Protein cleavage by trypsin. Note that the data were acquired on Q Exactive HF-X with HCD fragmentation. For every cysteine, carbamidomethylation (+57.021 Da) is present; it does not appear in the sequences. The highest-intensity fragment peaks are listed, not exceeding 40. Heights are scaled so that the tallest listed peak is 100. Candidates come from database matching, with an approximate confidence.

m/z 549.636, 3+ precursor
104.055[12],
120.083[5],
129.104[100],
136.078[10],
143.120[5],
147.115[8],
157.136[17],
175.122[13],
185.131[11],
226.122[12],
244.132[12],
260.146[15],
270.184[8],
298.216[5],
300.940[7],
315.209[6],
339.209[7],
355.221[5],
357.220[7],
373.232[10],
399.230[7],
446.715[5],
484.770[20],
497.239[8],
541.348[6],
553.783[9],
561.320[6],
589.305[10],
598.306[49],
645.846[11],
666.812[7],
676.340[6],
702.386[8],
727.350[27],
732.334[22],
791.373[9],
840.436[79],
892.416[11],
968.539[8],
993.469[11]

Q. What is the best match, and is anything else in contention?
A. DKLLALTTDDNSGKR 99%

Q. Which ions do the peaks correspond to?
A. [(175.122, "y1+"), (226.122, "b2-H2O+"), (244.132, "b2+"), (993.469, "y9+"), (645.846, "y12++"), (892.416, "y8+"), (589.305, "y11++"), (553.783, "y10++"), (791.373, "y7+"), (702.386, "y13++"), (497.239, "y9++"), (357.220, "b3+"), (339.209, "b3-H2O+"), (561.320, "y5+"), (541.348, "b5+"), (676.340, "y6+"), (446.715, "y8++"), (298.216, "LLA internal")]
Probably co-isolated: MKLEPYYR, 2+, precursor 550.29. Ions: b2+ 260.146, b3+ 373.232, y4+ 598.306, y5+ 727.350, y6+ 840.436, y7+ 968.539